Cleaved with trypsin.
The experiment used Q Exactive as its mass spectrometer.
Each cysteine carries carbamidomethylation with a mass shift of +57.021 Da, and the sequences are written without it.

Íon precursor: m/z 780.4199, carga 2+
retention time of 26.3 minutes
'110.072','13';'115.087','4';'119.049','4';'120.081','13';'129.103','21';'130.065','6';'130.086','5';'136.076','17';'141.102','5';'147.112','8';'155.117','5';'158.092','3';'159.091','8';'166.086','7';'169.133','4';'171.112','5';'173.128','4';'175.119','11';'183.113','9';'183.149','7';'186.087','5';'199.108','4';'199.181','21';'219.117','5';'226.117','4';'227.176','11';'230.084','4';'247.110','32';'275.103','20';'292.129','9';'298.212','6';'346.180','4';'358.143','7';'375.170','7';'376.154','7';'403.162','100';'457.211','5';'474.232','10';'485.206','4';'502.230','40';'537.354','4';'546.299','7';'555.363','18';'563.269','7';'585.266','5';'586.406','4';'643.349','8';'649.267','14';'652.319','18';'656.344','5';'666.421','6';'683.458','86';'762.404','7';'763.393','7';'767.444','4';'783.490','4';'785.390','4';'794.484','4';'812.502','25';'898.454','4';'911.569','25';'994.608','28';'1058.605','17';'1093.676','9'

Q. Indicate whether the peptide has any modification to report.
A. Yes - cyclisation to pyroglutamate on the N-terminus and oxidation on M5.

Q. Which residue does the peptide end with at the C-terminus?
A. K, lysine.

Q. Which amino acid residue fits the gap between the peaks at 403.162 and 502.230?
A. The gap is 99.068, which matches valine (V), residue mass 99.068.

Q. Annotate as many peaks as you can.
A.
- 147.112: y1 +K
- 586.406: y5
- 683.458: y6 +P
- 812.502: y7 +E
- 911.569: y8 +V
- 1058.605: y9 +M[Oxidation]
- 275.103: b2 +[Gln->pyro-Glu]-QY
- 403.162: b3 +Q
- 502.230: b4 +V
- 649.267: b5 +M[Oxidation]
- 129.103: y1-H2O
- 130.086: y1-NH3
- 794.484: y7-H2O
- 994.608: y9-CH4SO
- 1093.676: y10-CH4SO
- 485.206: b4-NH3
- 585.266: b5-CH4SO
- 247.110: a2
- 375.170: a3
- 474.232: a4
- 171.112: internal GL
- 199.181: internal LL-CO
- 227.176: internal LL
- 292.129: internal YQ
- 346.180: internal VM[Oxidation]V
- 358.143: internal M[Oxidation]VE-H2O
- 376.154: internal M[Oxidation]VE
- 537.354: internal PGLLR
- 136.076: immonium Y

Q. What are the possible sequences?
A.
1) [Gln->pyro-Glu]-QYQVM[Oxidation]VEPGLLRK: almost certain, 99%